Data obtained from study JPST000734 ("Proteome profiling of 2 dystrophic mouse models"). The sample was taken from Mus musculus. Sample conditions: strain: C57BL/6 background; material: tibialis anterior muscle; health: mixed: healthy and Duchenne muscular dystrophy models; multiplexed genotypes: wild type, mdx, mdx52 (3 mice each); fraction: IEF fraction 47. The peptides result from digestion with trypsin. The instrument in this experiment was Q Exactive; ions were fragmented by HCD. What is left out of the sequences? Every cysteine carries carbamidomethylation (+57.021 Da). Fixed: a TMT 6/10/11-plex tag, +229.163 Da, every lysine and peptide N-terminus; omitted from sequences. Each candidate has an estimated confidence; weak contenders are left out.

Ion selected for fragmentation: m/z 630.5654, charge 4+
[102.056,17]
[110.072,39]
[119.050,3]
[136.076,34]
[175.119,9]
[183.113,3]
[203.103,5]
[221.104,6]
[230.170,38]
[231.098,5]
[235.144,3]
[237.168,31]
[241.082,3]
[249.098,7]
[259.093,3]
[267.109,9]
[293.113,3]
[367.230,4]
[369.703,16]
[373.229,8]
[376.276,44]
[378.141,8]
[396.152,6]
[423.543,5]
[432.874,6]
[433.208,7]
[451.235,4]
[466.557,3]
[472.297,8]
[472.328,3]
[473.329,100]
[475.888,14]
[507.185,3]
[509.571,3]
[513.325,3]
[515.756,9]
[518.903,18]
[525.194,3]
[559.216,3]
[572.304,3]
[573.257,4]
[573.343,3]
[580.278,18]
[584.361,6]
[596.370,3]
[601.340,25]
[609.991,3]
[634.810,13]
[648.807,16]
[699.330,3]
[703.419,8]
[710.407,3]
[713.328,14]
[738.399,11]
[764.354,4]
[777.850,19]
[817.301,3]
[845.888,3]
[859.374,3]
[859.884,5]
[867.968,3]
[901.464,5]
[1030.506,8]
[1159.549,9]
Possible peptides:
1. E[Methyl]VEHYEEHEEYVTEPK - probable
Mods: methylation on E1 | Molecular formula: C107[13C]8H169N23[15N]2O38 | Calculated mass: 2518.2269 Da | Share of listed intensity explained: 87% | Backbone bonds with an ion: 14 of 15 | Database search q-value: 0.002 | Observed mass: 2518.232 Da
Fragment matches: Imm-E 102.056, Imm-H 110.072, Imm-Y 136.076, int. TE-CO 203.103, intact tag 230.170, int. TE 231.098, y2^2 237.168, int. EE-H2O 241.082, int. EH-H2O 249.098, int. EE 259.093, int. EH 267.109, int. YE 293.113, b4^2 369.703, b1 373.229, y1 376.276, int. EEH-H2O 378.141, int. EEH 396.152, b8^3 432.874, b8^3 iso1 433.208, b5^2 451.235, b2 472.297, y2 473.329, b9^3 475.888, b6^2 515.756, b10^3 518.903, int. EEHE 525.194, int. EHYE 559.216, b11^3 573.257, a3 573.343, b7^2 580.278, y3-H2O 584.361, b3 601.340, b8^2 648.807, y4 703.419, a4 710.407, b9^2 713.328, b4 738.399, b10^2 777.850, b11^2 859.374, b5 901.464, b6 1030.506, b7 1159.549